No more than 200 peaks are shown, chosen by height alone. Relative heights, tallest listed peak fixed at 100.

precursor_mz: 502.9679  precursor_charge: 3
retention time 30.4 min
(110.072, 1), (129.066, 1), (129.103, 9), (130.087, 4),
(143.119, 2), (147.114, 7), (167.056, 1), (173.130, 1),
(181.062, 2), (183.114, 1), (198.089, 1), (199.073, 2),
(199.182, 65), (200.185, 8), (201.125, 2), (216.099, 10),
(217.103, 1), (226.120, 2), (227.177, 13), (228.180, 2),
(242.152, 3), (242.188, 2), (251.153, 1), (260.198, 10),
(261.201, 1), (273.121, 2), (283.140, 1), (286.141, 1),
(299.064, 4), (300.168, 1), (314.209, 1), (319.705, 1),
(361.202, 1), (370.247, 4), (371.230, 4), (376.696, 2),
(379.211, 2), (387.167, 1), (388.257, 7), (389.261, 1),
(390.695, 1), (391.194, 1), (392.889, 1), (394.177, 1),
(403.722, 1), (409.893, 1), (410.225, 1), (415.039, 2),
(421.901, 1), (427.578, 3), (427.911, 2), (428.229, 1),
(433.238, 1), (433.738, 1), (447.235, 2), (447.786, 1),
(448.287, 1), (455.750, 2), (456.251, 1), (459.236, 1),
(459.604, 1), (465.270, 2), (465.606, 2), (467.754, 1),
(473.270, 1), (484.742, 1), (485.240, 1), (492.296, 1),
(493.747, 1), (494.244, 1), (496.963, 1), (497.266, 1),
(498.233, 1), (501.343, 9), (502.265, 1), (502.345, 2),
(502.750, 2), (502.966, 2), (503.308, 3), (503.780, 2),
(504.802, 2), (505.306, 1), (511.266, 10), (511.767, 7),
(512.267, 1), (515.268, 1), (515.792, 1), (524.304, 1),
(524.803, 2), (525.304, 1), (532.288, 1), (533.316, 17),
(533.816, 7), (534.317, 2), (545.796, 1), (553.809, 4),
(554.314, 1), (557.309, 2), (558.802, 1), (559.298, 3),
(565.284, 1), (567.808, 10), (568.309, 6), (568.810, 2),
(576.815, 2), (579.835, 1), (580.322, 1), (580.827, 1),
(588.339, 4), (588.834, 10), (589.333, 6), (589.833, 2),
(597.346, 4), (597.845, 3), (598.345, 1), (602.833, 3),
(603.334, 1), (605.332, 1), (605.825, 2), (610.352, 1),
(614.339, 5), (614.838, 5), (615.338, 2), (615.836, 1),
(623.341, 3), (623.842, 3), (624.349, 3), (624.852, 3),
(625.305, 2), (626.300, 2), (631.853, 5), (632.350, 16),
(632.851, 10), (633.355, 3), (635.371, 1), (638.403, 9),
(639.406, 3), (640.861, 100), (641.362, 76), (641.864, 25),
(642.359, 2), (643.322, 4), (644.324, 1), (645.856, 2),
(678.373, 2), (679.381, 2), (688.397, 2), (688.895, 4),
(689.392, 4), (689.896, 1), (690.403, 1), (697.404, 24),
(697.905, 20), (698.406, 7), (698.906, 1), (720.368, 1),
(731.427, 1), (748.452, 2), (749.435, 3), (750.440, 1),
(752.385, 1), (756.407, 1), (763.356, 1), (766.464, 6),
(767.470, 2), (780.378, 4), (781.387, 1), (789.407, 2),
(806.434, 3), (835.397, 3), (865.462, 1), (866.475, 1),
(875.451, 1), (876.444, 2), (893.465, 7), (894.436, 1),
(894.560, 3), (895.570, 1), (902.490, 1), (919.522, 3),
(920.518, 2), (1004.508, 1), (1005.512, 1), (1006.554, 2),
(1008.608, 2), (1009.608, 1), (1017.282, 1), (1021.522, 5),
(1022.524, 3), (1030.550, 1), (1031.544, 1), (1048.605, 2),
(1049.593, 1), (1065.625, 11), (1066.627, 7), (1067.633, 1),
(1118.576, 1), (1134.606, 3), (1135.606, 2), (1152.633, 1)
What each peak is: 110.07 imm. H | 129.10 y1-H2O+ | 130.09 y1-NH3+ | 147.11 y1+ | 173.13 IS-CO internal | 183.11 IS-H2O internal | 198.09 SQ-H2O internal | 199.18 a2+ | 200.19 a2+ isotope | 201.13 IS internal | 216.10 SQ internal | 217.10 SQ internal isotope | 227.18 b2+ | 228.18 b2+ isotope | 242.15 LQ internal | 242.19 y2-H2O+ | 251.15 HL internal | 260.20 y2+ | 261.20 y2+ isotope | 273.12 SQG internal | 300.17 GNK internal | 314.21 b3+ | 319.71 y5++ | 370.25 y3-H2O+ | 371.23 y3-NH3+ | 379.21 QHL internal | 387.17 SQGN internal | 388.26 y3+ | 389.26 y3+ isotope | 427.58 y11+++ | 427.91 y11+++ isotope | 428.23 QGNK internal | 447.79 y7++ | 465.27 y12+++ | 465.61 y12+++ isotope | 492.30 HLQL internal | 496.96 precursor-H2O+++ | 501.34 y4+ | 502.35 y4+ isotope | 502.97 precursor+++ | 504.80 y8++ | 505.31 y8++ isotope | 524.80 y9-NH3++ | 525.30 y9-NH3++ isotope | 533.32 y9++ | 533.82 y9++ isotope | 534.32 y9++ 2nd isotope | 588.83 y10-NH3++ | 589.33 y10-NH3++ isotope | 589.83 y10-NH3++ 2nd isotope | 597.35 y10++ | 597.85 y10++ isotope | 598.35 y10++ 2nd isotope | 624.35 b11++ | 624.85 b11++ isotope | 631.85 y11-H2O++ | 632.35 y11-NH3++ | 632.85 y11-NH3++ isotope | 633.36 y11-NH3++ 2nd isotope | 638.40 y5+ | 639.41 y5+ isotope | 640.86 y11++ | 641.36 y11++ isotope | 641.86 y11++ 2nd isotope | 688.40 y12-H2O++ | 688.90 y12-NH3++ | 689.39 y12-NH3++ isotope | 689.90 y12-NH3++ 2nd isotope | 690.40 y12-NH3++ 3rd isotope | 697.40 y12++ | 697.91 y12++ isotope | 698.41 y12++ 2nd isotope | 698.91 y12++ 3rd isotope | 749.44 y6-NH3+ | 750.44 y6-NH3+ isotope | 766.46 y6+ | 767.47 y6+ isotope | 894.56 y7+ | 895.57 y7+ isotope | 1006.55 b9+ | 1008.61 y8+ | 1009.61 y8+ isotope | 1048.61 y9-NH3+ | 1065.63 y9+ | 1066.63 y9+ isotope | 1067.63 y9+ 2nd isotope
Best hit: IISQGNKQHLQLK [high, 99%]
Elemental formula: C66H115N21O19
Monoisotopic mass: 1505.8678 Da
Mass error: +9.3 ppm
Explained intensity: 74%
Bond coverage: 12 of 12
Species: Homo sapiens
Residues whose order the peaks leave open: none

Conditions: Biological source: Homo sapiens. Digested with trypsin. Acquired with HCD fragmentation.